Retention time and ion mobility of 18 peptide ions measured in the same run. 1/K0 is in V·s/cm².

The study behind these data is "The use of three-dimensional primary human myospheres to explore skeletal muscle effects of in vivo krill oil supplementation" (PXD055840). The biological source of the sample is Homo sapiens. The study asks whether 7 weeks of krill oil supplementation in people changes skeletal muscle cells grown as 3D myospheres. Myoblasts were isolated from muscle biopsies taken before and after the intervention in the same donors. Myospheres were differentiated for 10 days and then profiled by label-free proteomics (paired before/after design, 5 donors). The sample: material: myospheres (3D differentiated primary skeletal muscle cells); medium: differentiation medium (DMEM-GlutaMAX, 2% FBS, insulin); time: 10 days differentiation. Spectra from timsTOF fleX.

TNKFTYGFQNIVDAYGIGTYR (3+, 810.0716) RT 36.1 min; 1/K0 = 0.958
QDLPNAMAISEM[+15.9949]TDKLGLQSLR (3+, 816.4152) RT 37.5 min; 1/K0 = 0.922
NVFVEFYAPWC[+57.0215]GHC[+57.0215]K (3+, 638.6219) RT 34.3 min; 1/K0 = 0.873
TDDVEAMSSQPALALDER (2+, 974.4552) RT 28.1 min; 1/K0 = 1.108
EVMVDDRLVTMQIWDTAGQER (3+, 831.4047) RT 35.2 min; 1/K0 = 1.001
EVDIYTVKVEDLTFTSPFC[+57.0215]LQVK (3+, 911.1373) RT 40.8 min; 1/K0 = 0.973
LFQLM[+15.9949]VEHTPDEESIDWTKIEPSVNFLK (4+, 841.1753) RT 38.5 min; 1/K0 = 1.000
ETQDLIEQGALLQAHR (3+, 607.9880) RT 26.7 min; 1/K0 = 0.872
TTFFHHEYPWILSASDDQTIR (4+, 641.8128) RT 32.1 min; 1/K0 = 0.881
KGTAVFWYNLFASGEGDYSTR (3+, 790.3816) RT 37.7 min; 1/K0 = 0.892
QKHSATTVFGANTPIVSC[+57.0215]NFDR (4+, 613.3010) RT 24.8 min; 1/K0 = 0.872
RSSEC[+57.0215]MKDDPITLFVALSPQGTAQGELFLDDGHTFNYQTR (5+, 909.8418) RT 39.4 min; 1/K0 = 1.092
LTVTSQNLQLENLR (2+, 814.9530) RT 28.6 min; 1/K0 = 1.010
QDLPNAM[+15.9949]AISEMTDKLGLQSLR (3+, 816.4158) RT 37.5 min; 1/K0 = 0.918
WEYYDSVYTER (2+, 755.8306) RT 26.6 min; 1/K0 = 0.981
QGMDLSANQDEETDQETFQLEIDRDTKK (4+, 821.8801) RT 27.1 min; 1/K0 = 0.958
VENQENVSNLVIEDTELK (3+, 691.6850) RT 31.4 min; 1/K0 = 0.902
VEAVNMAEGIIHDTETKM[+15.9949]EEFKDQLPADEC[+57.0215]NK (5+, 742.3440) RT 35.8 min; 1/K0 = 0.900